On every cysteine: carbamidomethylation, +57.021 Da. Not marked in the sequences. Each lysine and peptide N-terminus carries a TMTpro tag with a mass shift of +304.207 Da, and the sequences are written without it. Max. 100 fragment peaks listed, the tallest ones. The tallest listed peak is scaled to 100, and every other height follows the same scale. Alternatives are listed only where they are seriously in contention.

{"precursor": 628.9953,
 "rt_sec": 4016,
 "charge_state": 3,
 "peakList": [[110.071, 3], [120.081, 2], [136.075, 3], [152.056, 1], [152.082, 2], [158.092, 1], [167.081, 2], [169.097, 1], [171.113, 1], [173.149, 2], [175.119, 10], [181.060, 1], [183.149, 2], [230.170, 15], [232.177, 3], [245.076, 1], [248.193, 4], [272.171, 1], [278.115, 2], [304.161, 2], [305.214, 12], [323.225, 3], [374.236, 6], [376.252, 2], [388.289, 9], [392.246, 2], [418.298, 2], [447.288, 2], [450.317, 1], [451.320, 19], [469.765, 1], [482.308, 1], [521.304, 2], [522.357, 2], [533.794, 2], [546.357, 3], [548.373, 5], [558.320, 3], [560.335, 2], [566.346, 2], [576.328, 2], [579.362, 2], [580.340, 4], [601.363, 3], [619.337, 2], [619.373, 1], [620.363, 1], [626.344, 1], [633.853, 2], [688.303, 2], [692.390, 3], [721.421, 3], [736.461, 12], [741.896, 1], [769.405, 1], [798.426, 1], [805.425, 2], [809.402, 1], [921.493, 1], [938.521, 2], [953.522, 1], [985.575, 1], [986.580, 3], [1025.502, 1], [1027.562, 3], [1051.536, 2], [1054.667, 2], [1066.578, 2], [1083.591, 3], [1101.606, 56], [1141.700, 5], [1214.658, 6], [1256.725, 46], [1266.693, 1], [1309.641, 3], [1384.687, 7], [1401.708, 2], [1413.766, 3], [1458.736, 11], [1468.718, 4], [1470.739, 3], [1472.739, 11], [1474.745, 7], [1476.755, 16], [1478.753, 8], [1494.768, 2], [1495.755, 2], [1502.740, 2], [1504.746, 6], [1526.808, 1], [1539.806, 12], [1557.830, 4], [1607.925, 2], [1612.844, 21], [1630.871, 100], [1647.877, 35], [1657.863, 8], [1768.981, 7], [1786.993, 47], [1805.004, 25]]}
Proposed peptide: S[Phospho]FSLQSDKER (90%)
Modifications: phosphorylation on S1
Formula: C66[13C]14H132N17[15N]4O28P
Calculated monoisotopic mass: 1883.9639 Da
Precursor error: +0.1 ppm
Backbone bonds with an ion: 7 of 9
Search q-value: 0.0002
Source protein: Neurobeachin like 1 (Nbeal1, E9PYP2)
Species: Mus musculus
Measured neutral mass: 1883.964 Da
Peak identities: immonium F = 120.081; y(1)-17 = 158.092; y(1) = 175.119; y(2) = 304.161; cleaved tag = 305.214; y(5)^2+ = 469.765; b(2)-98 = 521.304; y(6)^2+ = 533.794; y(8)^2+ = 633.853; b(3)-18 = 688.303; b(4)-98 = 721.421; y(3) = 736.461; y(5)-17 = 921.493; y(5) = 938.521; b(7)-98 = 1051.536; y(6) = 1066.578; y(8) = 1266.693; y(9) = 1413.766

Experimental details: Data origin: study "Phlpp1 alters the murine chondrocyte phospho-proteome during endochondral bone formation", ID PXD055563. Organism: Mus musculus. The sample: material: chondrocytes; extract: phosphopeptide enriched (Fe-NTA); fraction: 11. The peptides come from proteins digested with trypsin. Mass spectrometer used: Orbitrap Fusion Lumos.